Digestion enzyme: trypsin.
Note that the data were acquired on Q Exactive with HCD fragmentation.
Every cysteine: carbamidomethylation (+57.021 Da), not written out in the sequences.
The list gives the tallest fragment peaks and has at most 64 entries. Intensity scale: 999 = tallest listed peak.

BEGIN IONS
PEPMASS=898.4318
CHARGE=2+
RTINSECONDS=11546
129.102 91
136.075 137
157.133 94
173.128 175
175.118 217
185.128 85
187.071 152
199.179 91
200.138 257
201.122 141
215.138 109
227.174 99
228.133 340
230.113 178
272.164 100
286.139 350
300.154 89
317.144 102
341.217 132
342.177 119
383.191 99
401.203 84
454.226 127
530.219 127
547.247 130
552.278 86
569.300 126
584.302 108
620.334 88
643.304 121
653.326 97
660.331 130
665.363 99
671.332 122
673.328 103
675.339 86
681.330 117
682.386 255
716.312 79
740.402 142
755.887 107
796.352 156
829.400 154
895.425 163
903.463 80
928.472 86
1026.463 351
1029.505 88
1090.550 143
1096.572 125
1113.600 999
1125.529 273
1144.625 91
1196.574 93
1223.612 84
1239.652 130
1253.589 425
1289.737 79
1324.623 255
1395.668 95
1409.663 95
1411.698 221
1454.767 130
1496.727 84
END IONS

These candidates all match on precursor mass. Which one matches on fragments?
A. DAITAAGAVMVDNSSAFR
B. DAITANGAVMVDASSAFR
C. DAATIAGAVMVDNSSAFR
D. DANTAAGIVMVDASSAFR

A, i.e. DAITAAGAVMVDNSSAFR. b and y ions with a match: 15 for A, 8 for B, 11 for C and 2 for D.

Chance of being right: 0.99
Assignments: [(1253.589, "y(12)"), (1026.463, "y(9)"), (228.133, "int(GAV)"), (1125.529, "y(10)"), (1324.623, "y(13)"), (175.118, "y(1)"), (895.425, "y(8)"), (796.352, "y(7)"), (187.071, "b(2)"), (454.226, "b(5)-H2O"), (671.332, "b(8)"), (681.330, "y(6)"), (272.164, "a(3)"), (383.191, "b(4)-H2O"), (653.326, "b(8)-H2O"), (1395.668, "y(14)"), (1196.574, "y(11)"), (300.154, "b(3)"), (1496.727, "y(15)"), (401.203, "b(4)")]